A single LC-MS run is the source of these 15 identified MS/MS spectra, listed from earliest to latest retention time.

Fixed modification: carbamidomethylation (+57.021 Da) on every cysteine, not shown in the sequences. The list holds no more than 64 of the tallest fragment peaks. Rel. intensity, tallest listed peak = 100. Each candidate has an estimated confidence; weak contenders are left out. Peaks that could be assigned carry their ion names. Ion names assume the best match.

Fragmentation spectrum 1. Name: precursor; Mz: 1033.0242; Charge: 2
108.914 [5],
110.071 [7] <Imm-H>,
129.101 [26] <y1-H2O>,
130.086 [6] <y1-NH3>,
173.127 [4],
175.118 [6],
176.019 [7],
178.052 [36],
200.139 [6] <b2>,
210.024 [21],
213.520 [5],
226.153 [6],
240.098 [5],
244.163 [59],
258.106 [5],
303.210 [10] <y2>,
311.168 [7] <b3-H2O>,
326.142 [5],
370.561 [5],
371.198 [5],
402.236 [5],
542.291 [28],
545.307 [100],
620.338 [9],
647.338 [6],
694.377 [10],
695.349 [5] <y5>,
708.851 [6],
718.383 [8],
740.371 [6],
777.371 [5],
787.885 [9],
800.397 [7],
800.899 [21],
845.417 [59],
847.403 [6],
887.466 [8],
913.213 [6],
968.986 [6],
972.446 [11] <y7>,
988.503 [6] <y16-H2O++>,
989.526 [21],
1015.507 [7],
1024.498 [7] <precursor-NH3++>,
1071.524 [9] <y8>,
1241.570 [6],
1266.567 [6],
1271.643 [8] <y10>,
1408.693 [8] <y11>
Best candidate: AKEQVTHSLVYNYNDRK (prob. 90%)
Chemical formula: C90H141N27O29
Explained intensity: 18%

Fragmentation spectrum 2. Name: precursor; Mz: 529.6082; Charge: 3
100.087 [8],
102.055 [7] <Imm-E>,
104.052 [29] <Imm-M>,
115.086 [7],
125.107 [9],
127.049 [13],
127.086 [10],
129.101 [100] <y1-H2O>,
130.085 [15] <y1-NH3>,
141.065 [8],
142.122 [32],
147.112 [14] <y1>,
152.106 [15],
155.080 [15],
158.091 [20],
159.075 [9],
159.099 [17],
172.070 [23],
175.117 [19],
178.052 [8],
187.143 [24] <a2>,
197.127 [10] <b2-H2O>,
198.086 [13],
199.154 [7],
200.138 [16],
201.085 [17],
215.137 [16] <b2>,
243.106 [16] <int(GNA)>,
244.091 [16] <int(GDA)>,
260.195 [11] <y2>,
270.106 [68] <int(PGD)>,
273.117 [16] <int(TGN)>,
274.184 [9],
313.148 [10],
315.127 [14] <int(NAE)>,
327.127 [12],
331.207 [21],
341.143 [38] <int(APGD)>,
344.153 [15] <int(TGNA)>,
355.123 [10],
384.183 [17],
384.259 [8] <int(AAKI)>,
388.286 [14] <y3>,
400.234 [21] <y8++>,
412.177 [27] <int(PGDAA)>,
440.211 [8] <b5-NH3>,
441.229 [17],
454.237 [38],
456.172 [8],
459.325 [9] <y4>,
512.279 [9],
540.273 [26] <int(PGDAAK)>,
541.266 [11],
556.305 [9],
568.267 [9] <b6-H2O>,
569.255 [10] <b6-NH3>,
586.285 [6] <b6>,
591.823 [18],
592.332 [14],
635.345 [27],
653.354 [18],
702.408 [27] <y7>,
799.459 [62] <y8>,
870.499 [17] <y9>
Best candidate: LTGNAEMAPGDAAKIK (prob. 99%)
Chemical formula: C67H115N19O23S
Explained intensity: 56%

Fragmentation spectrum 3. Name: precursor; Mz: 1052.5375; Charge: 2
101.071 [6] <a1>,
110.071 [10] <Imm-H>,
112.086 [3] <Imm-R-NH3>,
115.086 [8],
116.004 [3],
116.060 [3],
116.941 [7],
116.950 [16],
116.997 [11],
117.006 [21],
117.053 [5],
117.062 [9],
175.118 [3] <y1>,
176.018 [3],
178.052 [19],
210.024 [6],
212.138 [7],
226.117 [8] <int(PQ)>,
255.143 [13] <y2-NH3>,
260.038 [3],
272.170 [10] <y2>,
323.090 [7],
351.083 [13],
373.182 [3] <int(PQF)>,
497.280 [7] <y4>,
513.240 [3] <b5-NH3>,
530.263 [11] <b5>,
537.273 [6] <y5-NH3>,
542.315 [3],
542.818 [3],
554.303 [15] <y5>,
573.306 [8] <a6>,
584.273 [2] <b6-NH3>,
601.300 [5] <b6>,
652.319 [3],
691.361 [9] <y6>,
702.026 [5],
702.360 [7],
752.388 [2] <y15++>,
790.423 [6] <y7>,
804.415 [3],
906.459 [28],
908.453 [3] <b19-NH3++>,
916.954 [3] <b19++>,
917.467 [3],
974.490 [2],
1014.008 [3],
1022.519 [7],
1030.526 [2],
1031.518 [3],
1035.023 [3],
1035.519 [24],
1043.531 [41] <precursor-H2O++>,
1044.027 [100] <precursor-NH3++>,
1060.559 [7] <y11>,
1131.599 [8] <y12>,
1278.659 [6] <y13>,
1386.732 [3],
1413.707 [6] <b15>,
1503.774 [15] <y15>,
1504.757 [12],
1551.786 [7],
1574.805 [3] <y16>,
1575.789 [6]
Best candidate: QGSTRAPQFAGGGVVHGPQPR (prob. 99%)
Chemical formula: C90H142N32O27
Explained intensity: 55%

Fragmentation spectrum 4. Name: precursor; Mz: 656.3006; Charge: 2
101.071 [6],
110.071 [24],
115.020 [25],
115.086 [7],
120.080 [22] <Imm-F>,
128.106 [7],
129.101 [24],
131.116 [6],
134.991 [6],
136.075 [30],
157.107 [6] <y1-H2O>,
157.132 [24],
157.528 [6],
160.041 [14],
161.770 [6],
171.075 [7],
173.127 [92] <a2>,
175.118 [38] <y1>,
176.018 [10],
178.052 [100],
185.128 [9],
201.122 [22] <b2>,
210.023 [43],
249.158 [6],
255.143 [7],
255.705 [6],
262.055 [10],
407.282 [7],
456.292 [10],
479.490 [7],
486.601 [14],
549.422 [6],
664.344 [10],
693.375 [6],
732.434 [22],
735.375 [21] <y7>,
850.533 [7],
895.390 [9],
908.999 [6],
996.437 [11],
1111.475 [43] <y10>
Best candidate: TVDTCAAEFAAR (prob. 90%)
Chemical formula: C54H86N16O20S
Explained intensity: 33%

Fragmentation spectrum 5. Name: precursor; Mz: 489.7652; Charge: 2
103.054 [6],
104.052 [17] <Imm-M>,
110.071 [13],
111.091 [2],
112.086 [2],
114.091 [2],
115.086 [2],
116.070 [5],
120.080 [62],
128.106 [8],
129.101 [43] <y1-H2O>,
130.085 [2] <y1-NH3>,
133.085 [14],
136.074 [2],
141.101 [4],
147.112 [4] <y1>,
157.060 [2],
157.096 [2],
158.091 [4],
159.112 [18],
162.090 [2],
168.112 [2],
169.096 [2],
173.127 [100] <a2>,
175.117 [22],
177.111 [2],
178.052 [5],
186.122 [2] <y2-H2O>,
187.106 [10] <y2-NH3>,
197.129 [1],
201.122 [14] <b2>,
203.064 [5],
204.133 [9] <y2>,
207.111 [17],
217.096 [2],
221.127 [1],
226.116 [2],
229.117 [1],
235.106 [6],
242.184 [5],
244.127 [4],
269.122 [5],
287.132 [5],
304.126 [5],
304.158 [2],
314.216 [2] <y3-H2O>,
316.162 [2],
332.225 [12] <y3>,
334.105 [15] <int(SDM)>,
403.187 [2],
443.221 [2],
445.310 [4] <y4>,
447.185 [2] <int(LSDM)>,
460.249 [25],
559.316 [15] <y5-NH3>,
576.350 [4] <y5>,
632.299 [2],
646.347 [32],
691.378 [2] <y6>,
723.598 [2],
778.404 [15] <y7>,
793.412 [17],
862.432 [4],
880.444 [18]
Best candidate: SLSDMLKGK (prob. 99%)
Chemical formula: C41H75N11O14S
Explained intensity: 44%
Probably mixed in: VSFSVGVER, charge 2, m/z 490.26; its peaks: y1 175.117, y2 304.158, y4 460.249, y6 646.347, y7 793.412, y8 880.444

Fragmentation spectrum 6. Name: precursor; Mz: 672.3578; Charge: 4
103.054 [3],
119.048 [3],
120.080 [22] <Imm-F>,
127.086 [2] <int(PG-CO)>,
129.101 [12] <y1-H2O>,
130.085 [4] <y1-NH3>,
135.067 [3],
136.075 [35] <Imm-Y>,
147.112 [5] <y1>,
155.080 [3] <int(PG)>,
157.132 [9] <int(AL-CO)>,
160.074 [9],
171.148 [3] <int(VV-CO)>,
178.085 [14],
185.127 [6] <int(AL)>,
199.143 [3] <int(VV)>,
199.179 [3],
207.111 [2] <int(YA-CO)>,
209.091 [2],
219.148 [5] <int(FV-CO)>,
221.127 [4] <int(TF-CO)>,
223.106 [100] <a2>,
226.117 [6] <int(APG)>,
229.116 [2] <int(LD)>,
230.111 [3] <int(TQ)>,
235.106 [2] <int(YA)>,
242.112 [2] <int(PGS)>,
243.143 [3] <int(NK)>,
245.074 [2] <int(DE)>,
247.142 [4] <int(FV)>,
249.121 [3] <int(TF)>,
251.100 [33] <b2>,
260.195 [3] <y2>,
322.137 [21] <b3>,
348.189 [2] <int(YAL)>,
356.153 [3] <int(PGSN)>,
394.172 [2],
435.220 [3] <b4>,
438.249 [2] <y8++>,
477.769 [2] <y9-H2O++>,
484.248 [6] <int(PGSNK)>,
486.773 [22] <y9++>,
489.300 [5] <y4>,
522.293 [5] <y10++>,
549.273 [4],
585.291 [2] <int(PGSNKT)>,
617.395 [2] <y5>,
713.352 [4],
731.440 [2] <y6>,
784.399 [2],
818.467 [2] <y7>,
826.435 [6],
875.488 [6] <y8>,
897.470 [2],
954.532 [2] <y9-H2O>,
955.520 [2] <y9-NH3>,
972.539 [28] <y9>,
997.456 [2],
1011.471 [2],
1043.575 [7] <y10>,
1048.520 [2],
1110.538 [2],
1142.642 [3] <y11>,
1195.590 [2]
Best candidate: SYALLDENKYTFVVAPGSNKTQIK (prob. 90%)
Chemical formula: C122H192N30O38
Explained intensity: 86%

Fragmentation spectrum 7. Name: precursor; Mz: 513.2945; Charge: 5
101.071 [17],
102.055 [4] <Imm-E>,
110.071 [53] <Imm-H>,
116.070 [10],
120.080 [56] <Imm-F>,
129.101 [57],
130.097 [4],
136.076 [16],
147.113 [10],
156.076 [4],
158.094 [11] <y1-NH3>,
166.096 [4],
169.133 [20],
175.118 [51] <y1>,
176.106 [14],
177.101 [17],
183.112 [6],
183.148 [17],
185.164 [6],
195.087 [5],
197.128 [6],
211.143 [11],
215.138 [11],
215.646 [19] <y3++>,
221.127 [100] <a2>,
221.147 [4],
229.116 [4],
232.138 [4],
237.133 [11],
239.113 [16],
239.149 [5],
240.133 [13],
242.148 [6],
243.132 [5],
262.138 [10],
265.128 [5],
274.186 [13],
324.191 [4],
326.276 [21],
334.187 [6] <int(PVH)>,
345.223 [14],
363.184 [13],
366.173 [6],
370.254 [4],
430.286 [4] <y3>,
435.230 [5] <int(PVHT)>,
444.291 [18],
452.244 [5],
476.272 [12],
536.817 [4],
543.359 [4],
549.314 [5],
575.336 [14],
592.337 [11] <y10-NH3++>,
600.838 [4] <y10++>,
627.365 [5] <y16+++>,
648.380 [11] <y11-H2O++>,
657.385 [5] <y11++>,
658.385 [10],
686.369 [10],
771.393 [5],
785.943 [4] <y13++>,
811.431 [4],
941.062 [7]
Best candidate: TFPVHTPIVEKIELVTRGDVRR (prob. 90%)
Chemical formula: C115H192N34O32
Explained intensity: 42%

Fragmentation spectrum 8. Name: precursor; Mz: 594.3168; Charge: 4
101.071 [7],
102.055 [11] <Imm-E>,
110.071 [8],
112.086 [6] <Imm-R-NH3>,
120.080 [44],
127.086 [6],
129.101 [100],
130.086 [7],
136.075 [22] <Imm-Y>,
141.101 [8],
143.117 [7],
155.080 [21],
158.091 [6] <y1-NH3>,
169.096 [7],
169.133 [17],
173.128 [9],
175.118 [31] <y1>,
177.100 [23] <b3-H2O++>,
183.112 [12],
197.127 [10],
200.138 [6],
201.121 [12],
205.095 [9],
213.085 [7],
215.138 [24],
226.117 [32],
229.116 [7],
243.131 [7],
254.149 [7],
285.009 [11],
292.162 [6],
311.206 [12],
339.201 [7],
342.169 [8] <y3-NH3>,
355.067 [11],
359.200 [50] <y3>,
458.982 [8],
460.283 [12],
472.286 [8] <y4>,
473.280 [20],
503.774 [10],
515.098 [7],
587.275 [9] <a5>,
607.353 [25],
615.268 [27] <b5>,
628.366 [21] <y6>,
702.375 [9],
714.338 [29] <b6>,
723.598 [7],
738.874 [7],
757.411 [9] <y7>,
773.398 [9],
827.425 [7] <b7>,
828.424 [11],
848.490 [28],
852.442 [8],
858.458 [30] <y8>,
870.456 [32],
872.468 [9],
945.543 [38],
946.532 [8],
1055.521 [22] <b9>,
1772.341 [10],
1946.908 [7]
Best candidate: VDRDEVLLDIGYKTEGVIPSR (prob. 99%)
Chemical formula: C104H172N28O35
Explained intensity: 32%

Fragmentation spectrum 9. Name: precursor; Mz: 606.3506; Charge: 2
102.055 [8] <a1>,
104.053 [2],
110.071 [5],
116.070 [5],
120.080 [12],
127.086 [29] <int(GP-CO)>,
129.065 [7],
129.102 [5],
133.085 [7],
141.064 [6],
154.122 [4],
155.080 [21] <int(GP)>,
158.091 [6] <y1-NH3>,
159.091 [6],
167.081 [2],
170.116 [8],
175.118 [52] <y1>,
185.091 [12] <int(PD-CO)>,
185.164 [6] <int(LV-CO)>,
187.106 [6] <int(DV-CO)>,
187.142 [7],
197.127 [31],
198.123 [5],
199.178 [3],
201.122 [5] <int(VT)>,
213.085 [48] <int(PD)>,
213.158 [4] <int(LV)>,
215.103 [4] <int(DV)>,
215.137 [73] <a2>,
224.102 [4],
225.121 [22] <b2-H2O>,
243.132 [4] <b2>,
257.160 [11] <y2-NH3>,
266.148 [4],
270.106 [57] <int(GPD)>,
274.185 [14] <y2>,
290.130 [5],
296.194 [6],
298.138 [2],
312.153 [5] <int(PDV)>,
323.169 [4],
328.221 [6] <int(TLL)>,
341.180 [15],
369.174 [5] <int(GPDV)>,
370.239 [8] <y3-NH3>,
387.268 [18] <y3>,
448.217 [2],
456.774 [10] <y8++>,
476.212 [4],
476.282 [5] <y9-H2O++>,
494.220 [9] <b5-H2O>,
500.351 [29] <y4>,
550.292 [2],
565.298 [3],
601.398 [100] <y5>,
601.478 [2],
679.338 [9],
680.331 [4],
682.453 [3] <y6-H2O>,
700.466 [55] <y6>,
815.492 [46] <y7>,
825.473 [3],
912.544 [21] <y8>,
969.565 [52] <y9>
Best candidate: ELGPDVTLLVR (prob. 99%)
Chemical formula: C54H94N14O17
Explained intensity: 80%

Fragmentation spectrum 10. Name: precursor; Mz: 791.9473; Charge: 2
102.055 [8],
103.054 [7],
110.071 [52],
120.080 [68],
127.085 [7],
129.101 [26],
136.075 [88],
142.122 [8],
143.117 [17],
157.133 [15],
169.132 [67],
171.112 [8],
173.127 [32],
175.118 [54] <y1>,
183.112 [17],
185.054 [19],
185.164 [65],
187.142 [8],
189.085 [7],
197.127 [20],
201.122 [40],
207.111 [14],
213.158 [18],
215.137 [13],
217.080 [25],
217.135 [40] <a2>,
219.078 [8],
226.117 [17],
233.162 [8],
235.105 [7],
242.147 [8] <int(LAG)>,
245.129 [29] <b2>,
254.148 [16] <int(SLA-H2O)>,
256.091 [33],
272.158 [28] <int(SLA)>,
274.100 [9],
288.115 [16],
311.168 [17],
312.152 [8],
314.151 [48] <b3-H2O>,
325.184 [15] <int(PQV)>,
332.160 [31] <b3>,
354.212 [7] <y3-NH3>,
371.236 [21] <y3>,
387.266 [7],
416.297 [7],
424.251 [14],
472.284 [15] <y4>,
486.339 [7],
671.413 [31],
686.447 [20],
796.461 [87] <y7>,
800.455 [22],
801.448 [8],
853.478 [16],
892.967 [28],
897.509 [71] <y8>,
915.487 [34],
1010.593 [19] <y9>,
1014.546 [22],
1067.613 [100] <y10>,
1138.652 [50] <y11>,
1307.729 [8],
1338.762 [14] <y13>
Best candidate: LMSLAGITPQVTPVR (prob. 99%)
Chemical formula: C70H123N19O20S
Explained intensity: 40%

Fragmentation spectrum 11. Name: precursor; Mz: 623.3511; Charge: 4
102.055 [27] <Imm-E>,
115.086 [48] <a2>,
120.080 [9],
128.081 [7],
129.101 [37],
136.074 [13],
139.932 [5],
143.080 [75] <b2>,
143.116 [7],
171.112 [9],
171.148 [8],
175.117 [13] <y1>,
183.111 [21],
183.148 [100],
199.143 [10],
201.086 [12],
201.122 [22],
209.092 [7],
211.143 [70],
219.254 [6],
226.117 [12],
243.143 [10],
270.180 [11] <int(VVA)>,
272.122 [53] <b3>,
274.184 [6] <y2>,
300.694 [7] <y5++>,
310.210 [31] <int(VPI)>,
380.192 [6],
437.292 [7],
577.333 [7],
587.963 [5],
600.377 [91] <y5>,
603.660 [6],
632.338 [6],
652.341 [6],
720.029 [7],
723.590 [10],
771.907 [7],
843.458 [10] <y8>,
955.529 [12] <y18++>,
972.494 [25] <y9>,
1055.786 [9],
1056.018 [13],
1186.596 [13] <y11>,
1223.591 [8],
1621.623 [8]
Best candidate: AAEVPIVVAVNKIDVEGADPTKVR (prob. 90%)
Chemical formula: C110H188N30O35
Explained intensity: 47%

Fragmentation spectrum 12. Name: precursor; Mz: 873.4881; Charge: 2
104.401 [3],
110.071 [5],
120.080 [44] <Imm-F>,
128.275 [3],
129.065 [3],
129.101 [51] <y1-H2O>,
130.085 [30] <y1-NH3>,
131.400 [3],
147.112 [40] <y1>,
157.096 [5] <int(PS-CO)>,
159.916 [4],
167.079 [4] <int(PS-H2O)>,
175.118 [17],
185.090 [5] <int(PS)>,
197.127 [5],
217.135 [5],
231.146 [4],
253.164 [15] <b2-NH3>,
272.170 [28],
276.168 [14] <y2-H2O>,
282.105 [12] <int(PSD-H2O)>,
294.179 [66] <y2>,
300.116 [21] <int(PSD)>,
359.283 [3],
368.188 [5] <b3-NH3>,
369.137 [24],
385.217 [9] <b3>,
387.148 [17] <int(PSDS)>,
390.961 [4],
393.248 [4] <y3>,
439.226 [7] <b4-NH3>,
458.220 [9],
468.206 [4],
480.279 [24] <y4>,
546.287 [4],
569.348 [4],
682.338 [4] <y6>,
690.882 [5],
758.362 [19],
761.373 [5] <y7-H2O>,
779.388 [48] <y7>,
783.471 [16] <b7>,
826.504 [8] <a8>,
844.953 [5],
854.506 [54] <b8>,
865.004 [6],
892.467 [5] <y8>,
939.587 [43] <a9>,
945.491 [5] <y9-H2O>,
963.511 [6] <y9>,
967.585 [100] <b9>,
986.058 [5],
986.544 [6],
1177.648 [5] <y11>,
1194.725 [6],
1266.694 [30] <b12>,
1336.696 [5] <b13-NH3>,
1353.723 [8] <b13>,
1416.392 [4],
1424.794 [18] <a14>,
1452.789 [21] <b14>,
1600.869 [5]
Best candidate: LRDAITLALPSDSVFK (prob. 99%)
Chemical formula: C79H132N20O24
Explained intensity: 80%

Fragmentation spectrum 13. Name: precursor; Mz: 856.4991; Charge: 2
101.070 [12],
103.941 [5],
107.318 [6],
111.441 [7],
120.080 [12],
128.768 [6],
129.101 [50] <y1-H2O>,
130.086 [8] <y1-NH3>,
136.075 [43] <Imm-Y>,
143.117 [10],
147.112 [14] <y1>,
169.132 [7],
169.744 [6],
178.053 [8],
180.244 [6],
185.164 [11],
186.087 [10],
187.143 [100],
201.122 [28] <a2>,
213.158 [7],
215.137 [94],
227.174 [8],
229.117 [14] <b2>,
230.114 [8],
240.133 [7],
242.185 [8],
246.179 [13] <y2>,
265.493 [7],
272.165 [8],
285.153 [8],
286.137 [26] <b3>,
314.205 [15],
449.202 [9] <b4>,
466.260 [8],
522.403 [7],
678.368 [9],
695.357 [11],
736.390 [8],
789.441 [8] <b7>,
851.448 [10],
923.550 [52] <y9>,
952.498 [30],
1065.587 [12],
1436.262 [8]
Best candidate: DLGYLKVPPGLVVDVK (prob. 90%)
Chemical formula: C81H134N18O22
Explained intensity: 36%

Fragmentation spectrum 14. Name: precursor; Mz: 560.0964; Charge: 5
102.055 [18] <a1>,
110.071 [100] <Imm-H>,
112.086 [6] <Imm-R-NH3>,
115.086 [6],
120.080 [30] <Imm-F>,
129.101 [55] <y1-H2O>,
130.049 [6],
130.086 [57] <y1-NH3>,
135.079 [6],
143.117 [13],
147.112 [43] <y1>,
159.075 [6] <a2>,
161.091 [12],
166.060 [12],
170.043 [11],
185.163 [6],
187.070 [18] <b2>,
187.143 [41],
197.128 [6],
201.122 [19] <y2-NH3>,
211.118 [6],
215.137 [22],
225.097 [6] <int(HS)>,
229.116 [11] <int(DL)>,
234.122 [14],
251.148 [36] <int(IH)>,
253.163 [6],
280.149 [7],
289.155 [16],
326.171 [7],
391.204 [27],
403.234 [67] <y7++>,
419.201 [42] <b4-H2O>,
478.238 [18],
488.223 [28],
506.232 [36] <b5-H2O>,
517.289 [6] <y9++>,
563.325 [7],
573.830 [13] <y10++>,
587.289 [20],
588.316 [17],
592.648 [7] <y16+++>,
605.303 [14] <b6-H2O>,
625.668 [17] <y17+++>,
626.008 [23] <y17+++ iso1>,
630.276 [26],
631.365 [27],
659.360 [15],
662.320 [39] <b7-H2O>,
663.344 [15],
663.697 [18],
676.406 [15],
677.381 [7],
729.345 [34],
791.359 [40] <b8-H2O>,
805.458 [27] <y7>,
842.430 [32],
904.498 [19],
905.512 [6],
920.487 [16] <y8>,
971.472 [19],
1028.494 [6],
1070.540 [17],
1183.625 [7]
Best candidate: EGIHSVGELVARSEADLLDIRNFGAK (prob. 90%)
Chemical formula: C121H198N36O40
Explained intensity: 57%

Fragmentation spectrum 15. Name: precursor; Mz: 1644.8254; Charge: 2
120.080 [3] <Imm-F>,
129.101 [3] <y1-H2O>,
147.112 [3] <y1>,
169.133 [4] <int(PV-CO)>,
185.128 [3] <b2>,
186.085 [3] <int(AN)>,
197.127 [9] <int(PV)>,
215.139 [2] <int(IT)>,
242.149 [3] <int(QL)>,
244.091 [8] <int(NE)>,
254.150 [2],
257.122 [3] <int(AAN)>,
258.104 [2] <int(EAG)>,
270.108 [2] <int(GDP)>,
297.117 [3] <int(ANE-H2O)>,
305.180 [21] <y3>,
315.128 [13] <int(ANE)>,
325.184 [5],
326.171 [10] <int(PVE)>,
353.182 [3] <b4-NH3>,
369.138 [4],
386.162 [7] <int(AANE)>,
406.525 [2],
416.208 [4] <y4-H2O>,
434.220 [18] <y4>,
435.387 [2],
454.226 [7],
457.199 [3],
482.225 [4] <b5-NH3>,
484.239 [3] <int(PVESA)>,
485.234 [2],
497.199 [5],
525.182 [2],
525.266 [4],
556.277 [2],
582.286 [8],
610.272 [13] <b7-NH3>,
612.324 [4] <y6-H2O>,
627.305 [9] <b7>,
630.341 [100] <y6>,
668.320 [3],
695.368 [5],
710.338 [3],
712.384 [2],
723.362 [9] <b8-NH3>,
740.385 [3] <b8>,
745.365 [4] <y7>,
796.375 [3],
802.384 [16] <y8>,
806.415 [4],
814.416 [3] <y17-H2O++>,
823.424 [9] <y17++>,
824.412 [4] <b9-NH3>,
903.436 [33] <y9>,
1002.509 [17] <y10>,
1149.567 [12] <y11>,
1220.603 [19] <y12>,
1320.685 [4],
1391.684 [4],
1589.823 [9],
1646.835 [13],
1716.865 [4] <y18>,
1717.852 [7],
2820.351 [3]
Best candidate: IAANEAGITLDDQLFAGPTAVAFVTGDPVESAK (prob. 90%)
Chemical formula: C146H230N36O50
Explained intensity: 78%

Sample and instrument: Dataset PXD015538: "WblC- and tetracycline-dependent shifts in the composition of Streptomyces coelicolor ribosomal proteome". The sample is from Streptomyces coelicolor A3(2). The study tests whether the antibiotic-responsive transcription factor WblC (WhiB7) changes the protein composition of ribosomes during tetracycline stress in Streptomyces coelicolor. 70S ribosome fractions from untreated wild type, tetracycline-treated wild type and tetracycline-treated ΔwblC cells were compared by label-free quantitative proteomics. Conditions of this sample: strain: A3(2); material: 70S ribosome fraction; genotype: wild type; treatment: untreated. Proteins were digested with trypsin. The instrument in this experiment was Q Exactive; ions were fragmented by HCD.